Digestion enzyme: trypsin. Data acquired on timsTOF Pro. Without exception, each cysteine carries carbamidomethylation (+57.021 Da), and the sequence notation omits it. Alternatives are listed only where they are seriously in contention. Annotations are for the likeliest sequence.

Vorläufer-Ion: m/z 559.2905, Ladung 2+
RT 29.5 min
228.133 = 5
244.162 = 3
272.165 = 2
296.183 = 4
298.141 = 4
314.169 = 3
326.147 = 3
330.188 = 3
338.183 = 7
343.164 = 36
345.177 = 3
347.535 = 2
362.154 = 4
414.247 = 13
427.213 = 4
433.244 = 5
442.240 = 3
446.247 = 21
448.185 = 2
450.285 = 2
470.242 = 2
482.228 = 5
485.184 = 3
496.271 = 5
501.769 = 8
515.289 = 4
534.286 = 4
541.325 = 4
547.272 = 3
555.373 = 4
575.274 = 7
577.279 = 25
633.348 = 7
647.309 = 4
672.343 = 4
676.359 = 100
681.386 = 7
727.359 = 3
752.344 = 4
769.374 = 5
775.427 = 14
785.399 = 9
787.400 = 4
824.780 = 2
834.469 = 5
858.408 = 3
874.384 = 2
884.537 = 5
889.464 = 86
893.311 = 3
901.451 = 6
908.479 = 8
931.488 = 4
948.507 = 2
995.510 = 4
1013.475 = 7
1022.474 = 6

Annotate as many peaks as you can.
y2+	244.16
y4+	446.25
y5+	577.28
y6+	676.36
y7+	775.43
y8+	889.46
y9++	501.77
b3+	343.16
b4+	442.24
b6+	672.34
int VVM	330.19

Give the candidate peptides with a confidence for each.
DINVVMMAPK
Est. probability: 0.99

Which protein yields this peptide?
Acetohydroxy-acid reductoisomerase (AM588_10004752, A0A0W8DCH1), residues 183 to 192; it is shared, with other genes numbering 1.